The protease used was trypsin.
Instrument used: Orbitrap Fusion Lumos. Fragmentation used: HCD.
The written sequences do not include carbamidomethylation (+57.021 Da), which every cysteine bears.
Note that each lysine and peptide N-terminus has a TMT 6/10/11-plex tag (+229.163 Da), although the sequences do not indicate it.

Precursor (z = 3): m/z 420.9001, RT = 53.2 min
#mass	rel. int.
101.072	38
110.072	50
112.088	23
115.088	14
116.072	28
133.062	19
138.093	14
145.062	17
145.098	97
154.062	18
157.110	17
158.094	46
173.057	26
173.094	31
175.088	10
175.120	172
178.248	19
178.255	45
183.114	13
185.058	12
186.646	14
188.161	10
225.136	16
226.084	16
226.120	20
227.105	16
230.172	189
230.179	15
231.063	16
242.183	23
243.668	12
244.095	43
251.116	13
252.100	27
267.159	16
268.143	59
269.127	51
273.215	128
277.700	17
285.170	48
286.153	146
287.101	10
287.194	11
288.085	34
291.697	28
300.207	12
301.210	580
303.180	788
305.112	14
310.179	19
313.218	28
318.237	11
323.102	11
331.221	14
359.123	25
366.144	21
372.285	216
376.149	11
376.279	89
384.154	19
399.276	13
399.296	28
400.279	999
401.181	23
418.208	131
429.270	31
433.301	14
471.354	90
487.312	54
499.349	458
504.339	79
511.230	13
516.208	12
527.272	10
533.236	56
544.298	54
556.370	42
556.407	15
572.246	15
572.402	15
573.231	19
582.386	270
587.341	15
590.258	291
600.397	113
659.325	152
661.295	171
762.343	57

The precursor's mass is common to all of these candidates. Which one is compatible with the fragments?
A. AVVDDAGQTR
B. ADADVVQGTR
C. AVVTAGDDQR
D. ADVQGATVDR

C
A count of matched b and y ions gives 5 for A, 2 for B, 11 for C and 2 for D.

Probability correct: 99%
Explained peaks:
101.072  imm(Q)
112.088  imm(R-NH3)
145.062  internal GD-CO
145.098  internal TA-CO
157.110  y1-H2O
158.094  y1-NH3
173.057  internal GD
173.094  internal TA
175.120  y1
230.172  cleaved tag
231.063  internal DD
244.095  internal DQ
273.215  a1
285.170  y2-H2O
286.153  y2-NH3
288.085  internal GDD
301.210  b1
303.180  y2
359.123  internal DDQ
372.285  a2
400.279  b2
401.181  y3-NH3
418.208  y3
471.354  a3
499.349  b3
516.208  y4-NH3
533.236  y4
572.246  y5-H2O
572.402  a4
573.231  y5-NH3
582.386  b4-H2O
590.258  y5
600.397  b4
661.295  y6
762.343  y7